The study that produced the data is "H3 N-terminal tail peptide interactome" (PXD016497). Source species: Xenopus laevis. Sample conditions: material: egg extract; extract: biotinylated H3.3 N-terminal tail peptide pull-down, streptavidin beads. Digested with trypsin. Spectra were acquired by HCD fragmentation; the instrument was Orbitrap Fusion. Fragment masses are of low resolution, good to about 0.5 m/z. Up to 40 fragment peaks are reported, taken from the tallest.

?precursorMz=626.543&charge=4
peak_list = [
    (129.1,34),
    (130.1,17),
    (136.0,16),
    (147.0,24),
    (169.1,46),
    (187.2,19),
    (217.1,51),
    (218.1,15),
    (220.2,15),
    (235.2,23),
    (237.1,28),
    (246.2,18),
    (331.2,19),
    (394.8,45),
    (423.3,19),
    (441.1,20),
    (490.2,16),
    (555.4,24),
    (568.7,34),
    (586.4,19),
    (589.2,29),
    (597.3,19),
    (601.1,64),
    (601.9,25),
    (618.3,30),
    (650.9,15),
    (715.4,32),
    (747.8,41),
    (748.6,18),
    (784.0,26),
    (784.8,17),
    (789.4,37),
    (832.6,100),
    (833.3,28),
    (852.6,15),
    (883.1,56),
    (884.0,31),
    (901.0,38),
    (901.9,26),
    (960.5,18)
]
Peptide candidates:
#1 IMQNTDPHSQEYVDNLKDEAR (90%)
PTMs: none
Molecular formula: C104H163N31O39S
Theoretical neutral mass: 2502.1445 Da
Intensity explained: 30%
Observed mass: 2502.143 Da
Residues the ladder does not order: I1-D6, S9-V13, N15-L16, D18-E19, A20-R21
Matched peaks: 246.2 y2 | 490.2 y4 | 618.3 y5 | 423.3 y7^2+ | 960.5 y8 | 784.0 y13^2+ | 852.6 y14^2+ | 568.7 y14^3+ | 901.0 y15^2+ | 601.1 y15^3+ | 217.1 a2 | 136.0 imm. Y